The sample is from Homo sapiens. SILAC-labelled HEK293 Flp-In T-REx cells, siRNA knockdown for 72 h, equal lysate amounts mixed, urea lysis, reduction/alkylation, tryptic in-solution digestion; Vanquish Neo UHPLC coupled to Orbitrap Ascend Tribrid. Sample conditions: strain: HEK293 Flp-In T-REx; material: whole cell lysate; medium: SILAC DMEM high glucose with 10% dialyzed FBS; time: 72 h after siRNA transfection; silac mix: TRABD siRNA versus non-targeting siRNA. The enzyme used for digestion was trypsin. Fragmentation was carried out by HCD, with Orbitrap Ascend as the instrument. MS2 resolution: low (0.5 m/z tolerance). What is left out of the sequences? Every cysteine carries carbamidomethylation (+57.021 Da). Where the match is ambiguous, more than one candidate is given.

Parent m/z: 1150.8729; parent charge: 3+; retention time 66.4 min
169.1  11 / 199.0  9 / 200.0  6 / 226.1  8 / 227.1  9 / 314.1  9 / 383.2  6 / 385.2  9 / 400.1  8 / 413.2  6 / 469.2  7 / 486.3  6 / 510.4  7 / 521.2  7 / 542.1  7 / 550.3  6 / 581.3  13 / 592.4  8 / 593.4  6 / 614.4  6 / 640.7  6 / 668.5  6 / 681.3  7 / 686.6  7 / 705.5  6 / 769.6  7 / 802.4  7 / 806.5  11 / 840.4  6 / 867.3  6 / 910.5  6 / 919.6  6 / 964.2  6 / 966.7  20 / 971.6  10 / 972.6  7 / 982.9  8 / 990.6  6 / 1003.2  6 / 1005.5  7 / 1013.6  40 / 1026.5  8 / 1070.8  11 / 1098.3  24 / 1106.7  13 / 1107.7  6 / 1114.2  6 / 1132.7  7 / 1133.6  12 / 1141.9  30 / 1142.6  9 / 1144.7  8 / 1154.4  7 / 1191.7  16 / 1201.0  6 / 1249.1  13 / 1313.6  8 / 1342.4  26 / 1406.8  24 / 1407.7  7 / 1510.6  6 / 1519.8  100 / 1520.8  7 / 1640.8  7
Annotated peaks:
964.2,y(16)++
1070.8,y(18)++ +TI
1106.7,y(19)++ +A
1141.9,y(20)++ +A
1191.7,y(21)++ +V
1249.1,y(22)++ +D
1313.6,y(23)++ +E
1342.4,y(24)++ +G
1406.8,y(25)++ +E
1519.8,y(27)++ +PE
1013.6,y(27)+++
314.1,b(3)+ +TDP
413.2,b(4)+ +V
510.4,b(5)+ +P
806.5,b(16)++
705.5,y(5)-NH3+
199.0,b(2)-H2O+
385.2,a(4)+ or b(7)++
Top candidate: TDPVPEEGEDVAATISATETLSEEEQEELR[+10.0083]R[+10.0083] [90%]
PTMs: a heavy SILAC label on R30 and a heavy SILAC label on R31
Monoisotopic mass: 3449.6072 Da
Explained intensity: 49%
Backbone bonds with an ion: 13 of 30
Protein: Tumor protein D52 (TPD52, P55327)
Protein positions: 51-81
Order not shown by the fragments: T1-P3, T14-I15, A17-R31